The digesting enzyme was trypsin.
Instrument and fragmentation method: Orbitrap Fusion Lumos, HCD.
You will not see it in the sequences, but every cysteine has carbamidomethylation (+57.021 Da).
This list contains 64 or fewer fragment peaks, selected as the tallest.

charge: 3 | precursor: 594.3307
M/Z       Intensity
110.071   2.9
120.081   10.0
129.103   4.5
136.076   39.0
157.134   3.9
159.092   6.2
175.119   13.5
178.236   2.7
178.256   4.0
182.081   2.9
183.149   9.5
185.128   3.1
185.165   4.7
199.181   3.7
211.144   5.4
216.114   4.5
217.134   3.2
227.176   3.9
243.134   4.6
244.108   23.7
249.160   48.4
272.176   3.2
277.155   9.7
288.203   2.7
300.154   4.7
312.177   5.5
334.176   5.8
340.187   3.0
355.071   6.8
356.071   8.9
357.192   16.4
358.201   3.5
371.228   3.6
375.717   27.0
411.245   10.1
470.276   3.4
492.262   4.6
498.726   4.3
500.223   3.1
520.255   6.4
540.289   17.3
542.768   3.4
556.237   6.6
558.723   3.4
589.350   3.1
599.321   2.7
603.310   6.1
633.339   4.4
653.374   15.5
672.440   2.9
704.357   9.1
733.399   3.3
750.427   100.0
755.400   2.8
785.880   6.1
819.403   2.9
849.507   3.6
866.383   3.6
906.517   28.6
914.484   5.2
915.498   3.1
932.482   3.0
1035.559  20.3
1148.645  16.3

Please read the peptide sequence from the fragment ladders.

Precursor record: m/z 594.3307 | charge 3+ | neutral mass 1779.970 Da.

y-ion ladder, read starting at the C-terminus, from H2O plus a proton (19.018):
y1 175.119: +156.101 = R
y2 312.177: +137.058 = H
y3 411.245: +99.068 = V
y4 540.289: +129.044 = E
y5 653.374: +113.085 = L/I
y6 750.427: +97.053 = P
y ion 906.517: +156.090 = possibly R, or G + V
y ion 1035.559: +129.042 = E
y ion 1148.645: +113.086 = L/I
Remaining mass between the last y ion and MH+: 632.33 = an unread stretch

b series from the N-terminal end, starting value H+ (1.007):
b2 277.155: +276.148 = possibly L/I + Y
b3 334.176: +57.021 = G
b4 520.255: +186.079 = W
b5 633.339: +113.084 = L/I
b ion 932.482: +299.143 = an unread stretch

Joining the ladders at b 932.482 and y 906.517: 57.01 = G
Joining the ladders at b 932.482 and y 750.427: 99.08 = V

That gives (276.148 Da)GWLLEGVPLEVHR; these steps do not settle the rest. L stands for leucine or isoleucine, which have the same mass.

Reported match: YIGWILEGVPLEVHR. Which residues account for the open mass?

YI accounts for the 276.148 gap (calc. 276.147).
Calculated mass 1779.967 Da; observed 1779.970 Da.

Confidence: 0.99
Assigned peaks: H immonium = 110.07 | Y immonium = 136.08 | W immonium = 159.09 | y1 = 175.12 | int PL-28 = 183.15 | int IL-28 = 199.18 | int PL = 211.14 | int GW-28 = 216.11 | int IL = 227.18 | int LE = 243.13 | int GW = 244.11 | a2 = 249.16 | b2 = 277.16 | int LEG = 300.15 | y2 = 312.18 | b3 = 334.18 | int PLE = 340.19 | int IGW = 357.19 | y6^2 = 375.72 | y3 = 411.25 | int IGWI = 470.28 | a4 = 492.26 | b4 = 520.26 | y4 = 540.29 | b5 = 633.34 | y5 = 653.37 | y6-17 = 733.40 | y6 = 750.43 | y8 = 906.52 | b8-18 = 914.48 | b8 = 932.48 | y9 = 1035.56 | y10 = 1148.65